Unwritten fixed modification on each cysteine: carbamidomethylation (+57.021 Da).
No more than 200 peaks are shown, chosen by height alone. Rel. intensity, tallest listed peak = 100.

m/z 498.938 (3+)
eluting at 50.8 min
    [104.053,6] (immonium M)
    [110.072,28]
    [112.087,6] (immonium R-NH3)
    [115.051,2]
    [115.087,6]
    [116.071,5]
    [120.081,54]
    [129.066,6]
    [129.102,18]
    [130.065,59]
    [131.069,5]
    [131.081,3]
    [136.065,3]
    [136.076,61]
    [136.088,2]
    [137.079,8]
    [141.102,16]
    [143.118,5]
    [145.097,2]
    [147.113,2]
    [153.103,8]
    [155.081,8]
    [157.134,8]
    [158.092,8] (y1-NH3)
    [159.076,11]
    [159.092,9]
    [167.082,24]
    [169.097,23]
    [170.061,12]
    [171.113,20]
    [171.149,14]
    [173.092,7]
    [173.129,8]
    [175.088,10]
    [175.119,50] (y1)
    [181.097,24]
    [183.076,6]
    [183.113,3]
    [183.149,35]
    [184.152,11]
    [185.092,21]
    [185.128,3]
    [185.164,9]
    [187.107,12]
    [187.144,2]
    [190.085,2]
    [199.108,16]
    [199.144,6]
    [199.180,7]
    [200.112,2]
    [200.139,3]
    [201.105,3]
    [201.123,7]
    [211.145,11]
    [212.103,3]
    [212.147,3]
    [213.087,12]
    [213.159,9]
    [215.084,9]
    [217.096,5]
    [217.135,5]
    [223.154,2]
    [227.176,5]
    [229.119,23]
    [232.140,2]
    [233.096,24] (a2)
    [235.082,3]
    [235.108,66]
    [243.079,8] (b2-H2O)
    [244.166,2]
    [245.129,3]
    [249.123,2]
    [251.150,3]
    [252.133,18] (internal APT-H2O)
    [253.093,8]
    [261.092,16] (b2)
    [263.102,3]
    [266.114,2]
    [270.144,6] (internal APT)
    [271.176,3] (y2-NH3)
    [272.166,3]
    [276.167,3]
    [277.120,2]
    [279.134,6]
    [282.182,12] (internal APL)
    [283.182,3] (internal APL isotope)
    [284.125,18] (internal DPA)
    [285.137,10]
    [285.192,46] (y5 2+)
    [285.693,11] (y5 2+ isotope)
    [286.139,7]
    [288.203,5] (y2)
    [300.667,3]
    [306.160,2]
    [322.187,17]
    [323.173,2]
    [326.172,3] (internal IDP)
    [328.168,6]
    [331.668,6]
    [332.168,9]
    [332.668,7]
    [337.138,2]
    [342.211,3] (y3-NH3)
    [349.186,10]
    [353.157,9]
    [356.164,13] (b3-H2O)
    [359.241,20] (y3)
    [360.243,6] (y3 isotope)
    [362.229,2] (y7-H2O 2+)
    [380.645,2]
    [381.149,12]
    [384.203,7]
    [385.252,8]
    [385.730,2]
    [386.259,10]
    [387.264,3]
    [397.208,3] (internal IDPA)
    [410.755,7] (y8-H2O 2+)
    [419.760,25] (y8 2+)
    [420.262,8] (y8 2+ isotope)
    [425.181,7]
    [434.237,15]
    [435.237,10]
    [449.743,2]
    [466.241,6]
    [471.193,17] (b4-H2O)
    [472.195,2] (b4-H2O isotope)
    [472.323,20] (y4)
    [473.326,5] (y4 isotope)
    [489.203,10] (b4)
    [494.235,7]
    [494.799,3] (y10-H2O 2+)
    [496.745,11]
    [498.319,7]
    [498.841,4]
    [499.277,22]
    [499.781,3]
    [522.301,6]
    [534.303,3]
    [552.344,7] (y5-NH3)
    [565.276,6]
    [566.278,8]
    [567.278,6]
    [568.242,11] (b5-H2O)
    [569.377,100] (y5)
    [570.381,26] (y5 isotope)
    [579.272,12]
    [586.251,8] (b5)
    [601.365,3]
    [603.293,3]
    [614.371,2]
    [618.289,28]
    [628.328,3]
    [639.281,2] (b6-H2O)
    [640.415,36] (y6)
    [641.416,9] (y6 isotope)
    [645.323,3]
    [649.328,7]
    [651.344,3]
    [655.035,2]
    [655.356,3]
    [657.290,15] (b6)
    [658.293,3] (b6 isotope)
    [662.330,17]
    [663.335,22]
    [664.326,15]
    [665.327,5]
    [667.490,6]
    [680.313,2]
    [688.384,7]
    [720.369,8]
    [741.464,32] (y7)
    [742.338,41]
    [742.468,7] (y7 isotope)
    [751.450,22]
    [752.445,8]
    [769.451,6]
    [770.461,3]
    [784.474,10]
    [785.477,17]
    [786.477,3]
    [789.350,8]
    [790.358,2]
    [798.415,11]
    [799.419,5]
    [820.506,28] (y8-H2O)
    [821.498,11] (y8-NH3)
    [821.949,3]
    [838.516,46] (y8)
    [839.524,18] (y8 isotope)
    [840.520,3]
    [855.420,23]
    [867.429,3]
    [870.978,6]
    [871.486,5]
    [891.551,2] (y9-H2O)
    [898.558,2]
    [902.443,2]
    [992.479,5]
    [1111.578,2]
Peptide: EMIDPAPTAPLAIR
ID confidence: 99%
Elemental formula: C66H111N17O20S; Theoretical neutral mass: 1493.7912 Da; Explained intensity: 34%; Bonds covered: 11 of 13; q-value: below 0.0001; Order not shown by the fragments: E1-M2, I3-D4
Probable second peptide in the scan: DFGADHIYCLMR/3 at m/z 499.89, with 263.10 b2; 306.16 y2; 579.27 y4; 742.34 y5; 855.42 y6; 992.48 y7

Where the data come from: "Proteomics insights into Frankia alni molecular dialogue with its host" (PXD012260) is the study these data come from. Sample: Frankia alni ACN14a. Recorded for this sample: strain: ACN14a. Proteins were proteolysed with trypsin. The experiment used Q Exactive as its mass spectrometer.